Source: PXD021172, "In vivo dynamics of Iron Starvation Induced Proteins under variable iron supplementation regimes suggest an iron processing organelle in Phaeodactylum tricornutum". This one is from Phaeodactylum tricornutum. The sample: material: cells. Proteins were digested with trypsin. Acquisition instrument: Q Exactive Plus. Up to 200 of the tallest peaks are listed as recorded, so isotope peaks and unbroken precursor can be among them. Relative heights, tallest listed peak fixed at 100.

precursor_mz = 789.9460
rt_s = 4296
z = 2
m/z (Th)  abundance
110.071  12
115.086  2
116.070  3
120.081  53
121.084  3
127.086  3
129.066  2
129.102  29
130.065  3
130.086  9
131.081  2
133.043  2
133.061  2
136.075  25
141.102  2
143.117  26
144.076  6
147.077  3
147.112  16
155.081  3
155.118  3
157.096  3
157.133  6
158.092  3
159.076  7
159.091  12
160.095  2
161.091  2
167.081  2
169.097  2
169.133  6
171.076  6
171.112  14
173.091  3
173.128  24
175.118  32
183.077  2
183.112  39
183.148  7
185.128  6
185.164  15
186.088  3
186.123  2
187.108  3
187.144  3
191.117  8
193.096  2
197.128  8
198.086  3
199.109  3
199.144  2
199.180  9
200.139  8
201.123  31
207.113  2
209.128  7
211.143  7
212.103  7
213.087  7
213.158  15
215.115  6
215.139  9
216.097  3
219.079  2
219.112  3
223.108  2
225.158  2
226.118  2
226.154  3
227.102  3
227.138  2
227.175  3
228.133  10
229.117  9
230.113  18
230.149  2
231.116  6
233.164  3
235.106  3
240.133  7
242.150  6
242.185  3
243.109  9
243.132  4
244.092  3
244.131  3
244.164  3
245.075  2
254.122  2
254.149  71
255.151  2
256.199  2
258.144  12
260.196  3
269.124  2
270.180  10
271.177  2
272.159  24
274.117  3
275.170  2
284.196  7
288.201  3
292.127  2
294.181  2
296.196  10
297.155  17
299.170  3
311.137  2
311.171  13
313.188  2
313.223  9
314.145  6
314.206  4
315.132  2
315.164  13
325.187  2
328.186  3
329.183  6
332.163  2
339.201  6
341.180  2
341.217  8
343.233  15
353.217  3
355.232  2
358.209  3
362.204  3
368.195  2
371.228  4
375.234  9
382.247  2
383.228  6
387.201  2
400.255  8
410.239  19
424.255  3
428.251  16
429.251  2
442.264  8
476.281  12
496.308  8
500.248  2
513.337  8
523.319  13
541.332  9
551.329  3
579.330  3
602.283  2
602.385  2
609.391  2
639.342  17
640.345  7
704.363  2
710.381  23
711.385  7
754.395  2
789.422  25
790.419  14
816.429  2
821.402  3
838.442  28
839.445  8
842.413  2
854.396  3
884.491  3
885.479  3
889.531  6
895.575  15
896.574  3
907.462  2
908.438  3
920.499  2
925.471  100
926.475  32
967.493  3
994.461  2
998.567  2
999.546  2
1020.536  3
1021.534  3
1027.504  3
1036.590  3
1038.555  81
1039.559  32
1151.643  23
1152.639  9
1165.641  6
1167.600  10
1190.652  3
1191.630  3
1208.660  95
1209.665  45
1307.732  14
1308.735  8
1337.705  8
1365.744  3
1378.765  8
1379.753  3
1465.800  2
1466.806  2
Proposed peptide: ISAVGLLSQAYTSLR (99%)
PTMs: none
Theoretical neutral mass: 1577.8777 Da
Precursor error: -0.2 ppm
Backbone bonds with an ion: 14 of 14
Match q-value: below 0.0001
From protein: Phosphatase PP2A regulatory subunit A/Splicing factor 3B subunit 1-like HEAT repeat domain-containing protein (PHATRDRAFT_30334, B7GAI2)
Position in protein: 171-185
Protein's organism: Phaeodactylum tricornutum
Precursor neutral mass: 1577.877 Da
Order not shown by the fragments: none
Ions assigned:
925.47 y8
1208.66 y11
1038.56 y9
254.15 b3-18
1209.67 y11 isotope
183.11 b2-18
1039.56 y9 isotope
175.12 y1
926.48 y8 isotope
201.12 b2
129.10 internal VG-28
838.44 y7
143.12 internal AV-28
136.08 imm. Y
272.16 b3
173.13 a2
1151.64 y10
710.38 y6
410.24 b5-18
639.34 y5
428.25 b5
343.23 a4
171.11 internal AV
1307.73 y12
315.16 internal SAVG
311.17 internal LSQ-18
523.32 b6-18
258.14 internal SAV
476.28 y4
228.13 internal AVG
296.20 internal LLS-18
270.18 internal VGL
375.23 y3
1152.64 y10 isotope
199.18 internal LL-28
541.33 b6
513.34 a6
1308.74 y12 isotope
1378.77 y13
442.26 internal LLSQ
400.26 a5
341.22 internal AVGL
839.45 y7 isotope
284.20 internal GLL
159.08 internal SA
640.35 y5 isotope
711.39 y6 isotope
240.13 internal SAV-18
329.18 internal LSQ
314.21 internal LLS
371.23 b4
227.18 internal LL
908.44 y8-17
288.20 y2
1021.53 y9-17
235.11 internal AY
244.16 a3
358.21 y3-17
1020.54 y9-18
1191.63 y11-17
1190.65 y11-18
158.09 y1-17
198.09 internal SQ-18
353.22 b4-18
216.10 internal SQ
157.10 internal VG
1466.81 y14 isotope
255.15 b3-18 isotope
907.46 y8-18
429.25 b5 isotope
271.18 y2-17
131.08 internal SA-28
207.11 internal AY-28
1465.80 y14